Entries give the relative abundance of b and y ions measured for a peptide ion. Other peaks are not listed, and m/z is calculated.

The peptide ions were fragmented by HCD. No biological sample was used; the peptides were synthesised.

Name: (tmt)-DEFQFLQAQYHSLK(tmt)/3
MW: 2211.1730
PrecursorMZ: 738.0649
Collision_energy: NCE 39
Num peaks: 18
345.197 140 b1
357.229 210 y4++
376.276 679 y1
474.240 190 b2
489.360 410 y2
538.309 40 y7++
576.392 999 y3
621.308 250 b3
713.451 559 y4
749.367 889 b4
876.514 240 y5
896.435 899 b5
1004.573 80 y6
1009.519 370 b6
1075.610 90 y7
1137.578 180 b7
1208.615 170 b8
1336.673 70 b9

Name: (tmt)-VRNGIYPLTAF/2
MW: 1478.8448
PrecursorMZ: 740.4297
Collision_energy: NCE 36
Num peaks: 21
166.086 240 y1
237.123 140 y2
329.239 20 b1
338.171 30 y3
385.248 120 b5++
466.779 509 b6++
485.340 30 b2
515.306 999 b7++
548.308 70 y5
571.848 679 b8++
599.383 40 b3
622.372 500 b9++
656.404 60 b4
657.890 150 b10++
711.371 20 y6
769.488 250 b5
932.552 579 b6
1029.604 30 b7
1142.688 150 b8
1151.621 30 y10
1243.736 40 b9

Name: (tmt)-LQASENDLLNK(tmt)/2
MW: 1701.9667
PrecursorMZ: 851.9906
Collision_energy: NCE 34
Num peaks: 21
343.254 999 b1
376.276 789 y1
471.313 969 b2
490.319 769 y2
542.350 480 b3
603.403 440 y3
629.382 240 b4
680.867 30 y10++
716.487 919 y4
758.425 310 b5
831.514 170 y5
872.468 150 b6
945.557 290 y6
987.494 999 b7
1074.599 150 y7
1100.578 330 b8
1161.631 340 y8
1213.663 310 b9
1232.668 310 y9
1327.706 220 b10
1360.727 290 y10

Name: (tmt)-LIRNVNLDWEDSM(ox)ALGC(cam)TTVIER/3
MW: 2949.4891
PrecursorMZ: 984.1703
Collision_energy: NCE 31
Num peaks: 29
175.119 107 y1
304.162 36 y2
417.246 71 y3
470.301 36 b6++
516.314 36 y4
584.356 999 b8++
617.362 71 y5
677.396 143 b9++
718.409 107 y6
741.917 321 b10++
799.430 785 b11++
842.946 321 b12++
878.440 143 y7
916.464 250 b13++
935.461 856 y8
951.983 464 b14++
1008.525 143 b15++
1037.035 71 b16++
1048.546 392 y9
1052.678 36 b7
1119.583 321 y10
1167.705 178 b8
1266.618 71 y11
1267.633 71 b20++
1353.650 143 y12
1388.696 36 b22++
1468.677 71 y13
1482.827 71 b10
1783.799 71 y15

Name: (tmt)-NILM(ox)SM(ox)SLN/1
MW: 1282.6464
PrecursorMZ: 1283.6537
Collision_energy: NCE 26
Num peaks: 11
344.213 130 b1
457.297 270 b2
570.381 589 b3
714.280 40 y6
717.417 480 b4
804.449 280 b5
827.364 50 y7
940.448 40 y8
951.484 280 b6
1038.516 360 b7
1151.600 999 b8

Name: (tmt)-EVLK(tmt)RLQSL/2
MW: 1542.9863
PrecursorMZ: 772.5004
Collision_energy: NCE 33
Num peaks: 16
359.213 400 b1
458.281 250 b2
464.815 50 b4++
487.321 60 y6++
542.866 490 b5++
543.863 120 y7++
571.365 170 b3
593.398 959 y8++
599.408 250 b6++
616.378 160 y5
663.437 999 b7++
706.953 659 b8++
928.623 100 b4
973.636 180 y6
1086.720 150 y7
1185.788 230 y8

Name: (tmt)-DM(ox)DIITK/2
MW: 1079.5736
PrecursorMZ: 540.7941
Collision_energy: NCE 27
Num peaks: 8
147.113 240 y1
248.160 999 y2
361.245 120 y3
474.329 240 y4
607.260 410 b3
720.344 460 b4
833.428 769 b5
934.475 190 b6

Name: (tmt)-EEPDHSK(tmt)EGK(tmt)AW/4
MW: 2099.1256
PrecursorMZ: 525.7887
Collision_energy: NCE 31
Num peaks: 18
359.213 73 b1
419.201 218 b5++
427.900 109 b7+++
462.717 91 b6++
467.607 400 y8+++
470.914 127 b8+++
488.255 381 b2
489.921 36 b9+++
538.300 145 y10+++
588.861 291 y6++
632.377 999 y7++
632.686 54 b11+++
641.346 36 b7++
690.414 200 y4
700.335 890 b4
700.906 127 y8++
758.420 73 y9++
819.456 127 y5

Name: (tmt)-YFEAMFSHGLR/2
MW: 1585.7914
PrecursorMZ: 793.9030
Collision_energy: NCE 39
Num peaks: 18
175.119 999 y1
288.203 90 y2
345.224 150 y3
393.234 689 b1
482.283 140 y4
540.302 310 b2
569.315 200 y5
650.305 200 b9++
669.345 440 b3
716.384 140 y6
740.382 619 b4
847.424 190 y7
871.422 629 b5
918.461 519 y8
1018.491 320 b6
1047.504 310 y9
1105.523 400 b7
1194.572 589 y10